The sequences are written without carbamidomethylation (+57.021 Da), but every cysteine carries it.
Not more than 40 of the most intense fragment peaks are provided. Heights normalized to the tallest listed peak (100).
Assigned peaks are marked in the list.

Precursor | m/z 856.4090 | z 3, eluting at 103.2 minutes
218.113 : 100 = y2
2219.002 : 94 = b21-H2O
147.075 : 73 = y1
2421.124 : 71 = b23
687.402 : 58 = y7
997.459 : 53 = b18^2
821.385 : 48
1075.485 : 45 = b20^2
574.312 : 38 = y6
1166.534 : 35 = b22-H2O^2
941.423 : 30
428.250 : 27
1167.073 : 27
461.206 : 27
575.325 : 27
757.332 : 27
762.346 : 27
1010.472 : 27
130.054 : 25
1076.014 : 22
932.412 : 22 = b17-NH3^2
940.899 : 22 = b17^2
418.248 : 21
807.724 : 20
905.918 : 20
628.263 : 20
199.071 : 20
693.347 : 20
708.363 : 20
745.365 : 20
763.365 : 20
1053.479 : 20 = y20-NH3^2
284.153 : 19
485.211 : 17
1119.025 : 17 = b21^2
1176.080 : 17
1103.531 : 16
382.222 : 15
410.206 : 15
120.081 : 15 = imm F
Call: ISPFTDYNDSKDDDPVALGVSIAQ (prob. 0.90)
Modifications: none; Formula: C112H171N27O42; Calculated mass: 2566.2075 Da; Precursor error: -0.9 ppm; Matched intensity: 53%; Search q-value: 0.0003; Precursor neutral mass: 2566.205 Da; Residues whose order the peaks leave open: I1-A17, G19-V20

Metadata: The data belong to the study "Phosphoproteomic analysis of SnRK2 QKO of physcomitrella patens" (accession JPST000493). The sample: organism: Physcomitrella patens. Digest: trypsin. Which instrument? TripleTOF 5600.